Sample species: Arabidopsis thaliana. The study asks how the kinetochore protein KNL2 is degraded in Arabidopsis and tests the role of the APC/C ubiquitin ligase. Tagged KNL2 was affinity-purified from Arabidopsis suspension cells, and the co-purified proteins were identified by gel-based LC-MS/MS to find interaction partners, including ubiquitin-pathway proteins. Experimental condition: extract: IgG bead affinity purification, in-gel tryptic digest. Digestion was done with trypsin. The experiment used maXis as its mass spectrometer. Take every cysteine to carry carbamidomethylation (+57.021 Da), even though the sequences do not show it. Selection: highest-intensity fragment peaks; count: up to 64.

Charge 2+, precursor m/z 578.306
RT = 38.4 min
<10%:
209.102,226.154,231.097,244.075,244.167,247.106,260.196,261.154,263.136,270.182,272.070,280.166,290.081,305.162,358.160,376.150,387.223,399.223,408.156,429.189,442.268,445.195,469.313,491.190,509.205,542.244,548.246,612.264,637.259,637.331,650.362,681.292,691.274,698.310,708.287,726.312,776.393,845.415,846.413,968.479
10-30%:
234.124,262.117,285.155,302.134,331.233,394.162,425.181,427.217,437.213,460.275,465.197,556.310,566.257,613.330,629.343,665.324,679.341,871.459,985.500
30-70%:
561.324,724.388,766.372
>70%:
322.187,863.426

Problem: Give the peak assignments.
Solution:
260.196	y2
331.233	y3
460.275	y4
561.324	y5
724.388	y6
871.459	y7
985.500	y8
285.155	b3
442.268	y4-H2O
968.479	y8-NH3
302.134	internal TEA
376.150	internal YTE-H2O
394.162	internal YTE
425.181	internal NFY
465.197	internal YTEA

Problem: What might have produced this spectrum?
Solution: {"AVNFYTEAIK": "99%"}
Apparently also in the isolation window: ECPSLEDFR [z=2] - b2 290.081, y2 322.187, y3 437.213, y4 566.257, y5 679.341, y6 766.372, y7 863.426